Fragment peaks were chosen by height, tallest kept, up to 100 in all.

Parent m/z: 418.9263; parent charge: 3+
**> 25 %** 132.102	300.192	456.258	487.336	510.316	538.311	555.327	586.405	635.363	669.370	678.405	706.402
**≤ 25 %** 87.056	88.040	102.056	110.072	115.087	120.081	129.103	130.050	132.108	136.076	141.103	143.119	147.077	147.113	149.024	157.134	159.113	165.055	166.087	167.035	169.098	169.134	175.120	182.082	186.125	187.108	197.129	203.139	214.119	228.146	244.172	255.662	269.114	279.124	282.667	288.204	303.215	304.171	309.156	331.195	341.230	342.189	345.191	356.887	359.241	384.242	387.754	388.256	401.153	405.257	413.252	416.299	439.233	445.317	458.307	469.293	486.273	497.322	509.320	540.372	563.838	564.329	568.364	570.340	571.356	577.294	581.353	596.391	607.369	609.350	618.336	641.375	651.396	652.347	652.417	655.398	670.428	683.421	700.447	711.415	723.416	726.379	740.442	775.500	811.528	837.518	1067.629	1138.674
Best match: RALDVNVALRK, 99%
Modifications: none
Elemental formula: C54H99N19O15
Monoisotopic mass: 1253.7568 Da
Precursor mass error: +0.2 ppm
Matched intensity: 41%
Protein: Retinol-binding protein 1 (RBP1, P09455)
Order not fixed by the main ion series: R1-A2
Interpreted peaks: imm(N) = 87.056 | imm(D) = 88.040 | y1-18 = 129.103 | y1 = 147.113 | b2 = 228.146 | y4^2 = 244.172 | y2 = 303.215 | b3 = 341.230 | prec-17^3 = 413.252 | y3 = 416.299 | b4-17 = 439.233 | b4 = 456.258 | y4 = 487.336 | b5 = 555.327 | y5 = 586.405 | a6 = 641.375 | b6-17 = 652.347 | b6 = 669.370 | y6-17 = 683.421 | y6 = 700.447

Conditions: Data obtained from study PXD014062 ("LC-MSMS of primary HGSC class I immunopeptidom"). Organism of origin: Homo sapiens. Recorded for this sample: material: ovarian tumor tissue; clinical group: high-grade serous ovarian carcinoma; extract: MHC class I immunoprecipitated peptides (W6/32). Take into account that no protease digestion was applied to these peptides. These spectra were measured on Q Exactive HF.